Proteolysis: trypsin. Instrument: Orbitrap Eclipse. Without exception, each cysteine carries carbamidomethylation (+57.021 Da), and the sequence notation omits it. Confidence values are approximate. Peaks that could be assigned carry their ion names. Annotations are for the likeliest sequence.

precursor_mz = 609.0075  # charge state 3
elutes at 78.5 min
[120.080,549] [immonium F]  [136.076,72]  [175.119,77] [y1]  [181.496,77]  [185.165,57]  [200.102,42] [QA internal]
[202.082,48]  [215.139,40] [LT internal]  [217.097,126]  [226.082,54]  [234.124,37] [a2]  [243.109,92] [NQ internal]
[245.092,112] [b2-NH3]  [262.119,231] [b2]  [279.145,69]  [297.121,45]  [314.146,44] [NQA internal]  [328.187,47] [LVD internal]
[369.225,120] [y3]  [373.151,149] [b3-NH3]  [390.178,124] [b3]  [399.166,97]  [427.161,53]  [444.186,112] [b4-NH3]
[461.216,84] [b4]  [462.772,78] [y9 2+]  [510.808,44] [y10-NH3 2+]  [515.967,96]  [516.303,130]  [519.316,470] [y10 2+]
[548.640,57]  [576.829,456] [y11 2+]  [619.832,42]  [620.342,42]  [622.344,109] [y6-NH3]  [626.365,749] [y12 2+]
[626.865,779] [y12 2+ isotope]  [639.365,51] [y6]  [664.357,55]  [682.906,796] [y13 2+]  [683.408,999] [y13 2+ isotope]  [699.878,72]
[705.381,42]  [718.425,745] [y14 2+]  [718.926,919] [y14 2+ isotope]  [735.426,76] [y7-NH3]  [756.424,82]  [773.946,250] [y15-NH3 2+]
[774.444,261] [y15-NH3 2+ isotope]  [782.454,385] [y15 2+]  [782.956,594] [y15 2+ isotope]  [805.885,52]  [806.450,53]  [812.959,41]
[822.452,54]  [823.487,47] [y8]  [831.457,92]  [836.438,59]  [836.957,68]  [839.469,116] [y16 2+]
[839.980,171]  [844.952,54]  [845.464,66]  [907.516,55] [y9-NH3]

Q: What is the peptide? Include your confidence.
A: FNQALVDLTALGGRPPR
Confidence: secure, 99%

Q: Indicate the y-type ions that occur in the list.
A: y1, y3, y6, y8, y9, y10, y11, y12, y13, y14, y15 and y16.

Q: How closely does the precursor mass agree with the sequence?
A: Taking 609.0075 as the calculated m/z, the error equals 0.0 ppm.